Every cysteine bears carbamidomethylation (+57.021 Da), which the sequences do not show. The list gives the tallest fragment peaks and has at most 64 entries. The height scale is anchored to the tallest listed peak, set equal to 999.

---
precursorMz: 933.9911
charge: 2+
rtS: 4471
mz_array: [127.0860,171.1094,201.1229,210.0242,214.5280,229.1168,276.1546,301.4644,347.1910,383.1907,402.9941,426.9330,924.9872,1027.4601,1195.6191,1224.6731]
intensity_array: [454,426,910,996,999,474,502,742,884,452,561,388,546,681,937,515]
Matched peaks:
201.1229  a2
229.1168  b2
276.1546  y2
347.1910  y3
383.1907  b4-H2O
924.9872  precursor-H2O 2+
1195.6191  b11
ID: EVATLEGERPLPVEAEK
Reliability: 90%
Calculated mass: 1865.9735 Da
Precursor error: -3.1 ppm
Bonds covered: 4 of 16
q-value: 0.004
Source protein: Hepatoma-derived growth factor (HDGF, A0A0B8RSU5)
Species: Sus scrofa
Order not shown by the fragments: E1-V2, A3-L11, P12-E14, E16-K17

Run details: Biological source: Sus scrofa domesticus. The proteins underwent trypsin digestion. MS/MS on Q Exactive HF, fragmentation by HCD.